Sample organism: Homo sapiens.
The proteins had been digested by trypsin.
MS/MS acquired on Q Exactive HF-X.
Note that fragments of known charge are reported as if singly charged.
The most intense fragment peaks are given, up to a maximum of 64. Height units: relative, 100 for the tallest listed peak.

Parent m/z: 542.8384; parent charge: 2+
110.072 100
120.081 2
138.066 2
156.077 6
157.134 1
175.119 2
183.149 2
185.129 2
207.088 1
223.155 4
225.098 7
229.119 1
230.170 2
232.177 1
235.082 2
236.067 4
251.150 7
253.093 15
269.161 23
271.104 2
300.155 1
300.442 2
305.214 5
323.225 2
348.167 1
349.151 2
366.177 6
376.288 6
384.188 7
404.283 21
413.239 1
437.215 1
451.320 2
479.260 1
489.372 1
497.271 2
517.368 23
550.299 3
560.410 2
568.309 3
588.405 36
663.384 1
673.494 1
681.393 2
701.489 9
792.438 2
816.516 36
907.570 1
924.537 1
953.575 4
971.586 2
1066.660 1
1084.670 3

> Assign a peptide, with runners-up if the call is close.
[+304.2071]-VLAIDHL (99%)

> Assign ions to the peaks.
immonium H = 110.072, internal-LA-CO = 157.134, internal-LA = 185.129, internal-DH-CO = 225.098, internal-ID = 229.119, y_2-H2O = 251.150, internal-DH = 253.093, y_2 = 269.161, internal-AID = 300.155, tag ion = 305.214, y_3-H2O = 366.177, a_1 = 376.288, y_3 = 384.188, b_1 = 404.283, internal-LAID = 413.239, internal-AIDH = 437.215, y_4-H2O = 479.260, a_2 = 489.372, y_4 = 497.271, b_2 = 517.368, y_5-H2O = 550.299, a_3 = 560.410, y_5 = 568.309, b_3 = 588.405, y_6-H2O = 663.384, a_4 = 673.494, y_6 = 681.393, b_4 = 701.489, b_5 = 816.516, b_6 = 953.575, precursor = 1084.670

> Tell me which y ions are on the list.
y2, y3, y4, y5 and y6.